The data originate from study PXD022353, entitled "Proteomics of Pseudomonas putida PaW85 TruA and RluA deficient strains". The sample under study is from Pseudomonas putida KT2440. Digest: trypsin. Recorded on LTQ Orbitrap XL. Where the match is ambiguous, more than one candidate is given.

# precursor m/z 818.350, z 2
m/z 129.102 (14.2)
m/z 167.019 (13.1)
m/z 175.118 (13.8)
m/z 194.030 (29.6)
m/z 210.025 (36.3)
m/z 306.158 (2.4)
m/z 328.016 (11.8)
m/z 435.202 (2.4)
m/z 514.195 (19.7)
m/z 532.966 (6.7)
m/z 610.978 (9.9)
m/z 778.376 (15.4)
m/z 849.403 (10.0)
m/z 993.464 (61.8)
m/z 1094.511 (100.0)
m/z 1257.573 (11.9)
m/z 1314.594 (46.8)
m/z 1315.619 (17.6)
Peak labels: 175.118 is y(1) +R, 306.158 is y(2) +M, 435.202 is y(3) +E, 778.376 is y(6) +TIE, 849.403 is y(7) +A, 993.464 is y(9) +GS, 1094.511 is y(10) +T, 1257.573 is y(11) +Y, 1314.594 is y(12) +G
Plausible peptides:
* SSM(ox)GYTGSATIEEMR (prob. 99%)
PTMs: oxidation on M3; Formula: C65H106N18O27S2; Monoisotopic mass: 1634.6916 Da; Backbone bonds with an ion: 9 of 14; Protein match: Inosine-5'-monophosphate dehydrogenase (guaB, Q88P22); Location: 442-456; Taxon: Pseudomonas putida; Measured neutral mass: 1634.685 Da